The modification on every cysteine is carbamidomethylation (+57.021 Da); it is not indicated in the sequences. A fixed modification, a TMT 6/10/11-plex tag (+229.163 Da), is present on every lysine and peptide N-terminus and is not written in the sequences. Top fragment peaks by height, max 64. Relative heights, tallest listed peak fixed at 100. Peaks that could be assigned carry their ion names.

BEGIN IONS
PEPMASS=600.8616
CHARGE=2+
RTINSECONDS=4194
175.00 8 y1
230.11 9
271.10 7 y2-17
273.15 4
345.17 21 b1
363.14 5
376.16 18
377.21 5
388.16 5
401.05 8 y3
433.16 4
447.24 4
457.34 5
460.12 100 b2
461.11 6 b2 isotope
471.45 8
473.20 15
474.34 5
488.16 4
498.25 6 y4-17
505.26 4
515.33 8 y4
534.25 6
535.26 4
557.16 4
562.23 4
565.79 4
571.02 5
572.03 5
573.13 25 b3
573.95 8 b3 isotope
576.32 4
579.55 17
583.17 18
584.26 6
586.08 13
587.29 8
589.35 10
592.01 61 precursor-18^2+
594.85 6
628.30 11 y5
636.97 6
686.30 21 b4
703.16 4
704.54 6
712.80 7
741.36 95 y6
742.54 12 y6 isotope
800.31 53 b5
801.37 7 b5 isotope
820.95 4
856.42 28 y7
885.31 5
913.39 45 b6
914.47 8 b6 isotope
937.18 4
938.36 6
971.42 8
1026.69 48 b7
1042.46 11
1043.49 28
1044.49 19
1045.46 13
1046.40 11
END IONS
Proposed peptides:
  DDLLNLLR (prob. 99%)
Modified residues: only the fixed ones
Molecular formula: C50[13C]4H94N13[15N]O16
Calculated monoisotopic mass: 1199.7077 Da
Mass error: +0.8 ppm
Cleavages seen: 7 of 7
Protein match: Unconventional myosin-X (MYO10, Q9HD67)
Order not shown by the fragments: none

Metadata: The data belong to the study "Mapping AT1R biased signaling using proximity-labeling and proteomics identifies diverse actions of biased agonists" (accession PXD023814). This sample is of Homo sapiens origin. Proteolytic enzyme: trypsin. The experiment used CID for fragmentation. Fragment masses are of low resolution, good to about 0.5 m/z.